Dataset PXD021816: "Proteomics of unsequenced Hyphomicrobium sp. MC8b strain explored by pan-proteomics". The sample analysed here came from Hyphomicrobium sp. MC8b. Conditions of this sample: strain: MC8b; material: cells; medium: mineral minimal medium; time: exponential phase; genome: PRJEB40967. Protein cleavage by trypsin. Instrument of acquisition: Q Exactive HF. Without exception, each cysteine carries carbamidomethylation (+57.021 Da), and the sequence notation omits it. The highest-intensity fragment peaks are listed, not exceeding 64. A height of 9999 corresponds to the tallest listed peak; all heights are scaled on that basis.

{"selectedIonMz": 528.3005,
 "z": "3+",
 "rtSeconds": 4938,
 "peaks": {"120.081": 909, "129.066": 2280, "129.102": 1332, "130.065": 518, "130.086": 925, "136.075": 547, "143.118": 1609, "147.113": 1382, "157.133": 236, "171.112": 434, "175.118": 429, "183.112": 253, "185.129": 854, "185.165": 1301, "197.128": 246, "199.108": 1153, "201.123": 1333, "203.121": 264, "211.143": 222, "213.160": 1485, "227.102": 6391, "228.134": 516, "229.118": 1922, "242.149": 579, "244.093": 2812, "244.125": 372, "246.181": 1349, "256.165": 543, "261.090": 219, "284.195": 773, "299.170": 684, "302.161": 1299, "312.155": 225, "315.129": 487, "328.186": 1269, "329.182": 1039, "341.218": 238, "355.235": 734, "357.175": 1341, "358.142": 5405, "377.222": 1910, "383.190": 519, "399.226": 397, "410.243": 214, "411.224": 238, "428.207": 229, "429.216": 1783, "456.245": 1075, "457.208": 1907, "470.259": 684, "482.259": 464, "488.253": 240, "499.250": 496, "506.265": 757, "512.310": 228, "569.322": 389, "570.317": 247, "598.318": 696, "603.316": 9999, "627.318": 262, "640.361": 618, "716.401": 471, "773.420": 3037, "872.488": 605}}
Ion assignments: 129.066 (b2), 129.102 (y1-H2O), 130.086 (y1-NH3), 143.118 (AV-CO internal), 147.113 (y1), 157.133 (IA-CO internal), 171.112 (AV internal), 185.129 (IA internal), 185.165 (LV-CO internal), 199.108 (PE-CO internal), 201.123 (DL-CO internal), 211.143 (IP internal), 213.160 (LV internal), 227.102 (PE internal), 228.134 (AVG internal), 229.118 (DL internal), 242.149 (AAV internal), 244.093 (b3), 246.181 (y2), 256.165 (IAA internal), 261.090 (EM internal), 284.195 (VIA internal), 299.170 (AAVG internal), 302.161 (y5++), 328.186 (DLV internal), 329.182 (a4), 341.218 (AVGI internal), 355.235 (VIAA internal), 357.175 (b4), 358.142 (PEM internal), 377.222 (y3), 399.226 (ADLV internal), 456.245 (b5), 457.208 (PEMV internal), 488.253 (y4-H2O), 506.265 (y4), 569.322 (b6), 603.316 (y5), 640.361 (b7), 716.401 (y6), 773.420 (y7), 872.488 (y8)
Putative peptide: GADLVIAAVGIPEMVK
P(correct): 99%
Competing matches: none
Calculated monoisotopic mass: 1581.8800 Da | Share of listed intensity explained: 86% | Cleavages seen: 14 of 15 | Precursor neutral mass: 1581.880 Da | Stretches of unproven order: G1-A2